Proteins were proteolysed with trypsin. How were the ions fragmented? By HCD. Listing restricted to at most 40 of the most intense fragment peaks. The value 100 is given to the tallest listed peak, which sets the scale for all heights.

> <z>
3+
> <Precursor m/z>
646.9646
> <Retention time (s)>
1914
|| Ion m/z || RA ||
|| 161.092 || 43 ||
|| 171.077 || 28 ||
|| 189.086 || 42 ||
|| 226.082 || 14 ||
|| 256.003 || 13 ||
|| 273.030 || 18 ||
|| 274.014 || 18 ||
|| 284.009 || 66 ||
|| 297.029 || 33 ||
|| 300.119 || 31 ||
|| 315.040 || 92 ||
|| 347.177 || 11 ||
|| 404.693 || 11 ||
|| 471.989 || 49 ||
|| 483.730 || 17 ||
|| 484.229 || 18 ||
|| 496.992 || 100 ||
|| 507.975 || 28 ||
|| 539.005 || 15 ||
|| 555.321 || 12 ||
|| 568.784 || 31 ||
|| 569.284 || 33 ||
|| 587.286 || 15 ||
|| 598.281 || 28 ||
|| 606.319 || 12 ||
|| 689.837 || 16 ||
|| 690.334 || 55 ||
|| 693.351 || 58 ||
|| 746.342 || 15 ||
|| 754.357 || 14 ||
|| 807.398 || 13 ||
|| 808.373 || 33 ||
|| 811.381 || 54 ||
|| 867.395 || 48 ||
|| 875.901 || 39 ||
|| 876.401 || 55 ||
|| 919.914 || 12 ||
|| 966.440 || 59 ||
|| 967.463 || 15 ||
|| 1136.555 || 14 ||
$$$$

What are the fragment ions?
  606.319 y5
  693.351 y6
  347.177 y6^2+
  808.373 y7
  404.693 y7^2+
  966.440 y9
  483.730 y9^2+
  1136.555 y11
  568.784 y11^2+
  690.334 y13^2+
  754.357 y14^2+
  811.381 y15^2+
  875.901 y16^2+
  189.086 b2
  867.395 y16-17^2+
  171.077 b2-18
  300.119 b3-18
  161.092 a2
  484.229 y9^2+ 13C
  569.284 y11^2+ 13C
  876.401 y16^2+ 13C

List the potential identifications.
1. TSENQGWGLGTN[Deamidated]SSESRK [very strong, 99%]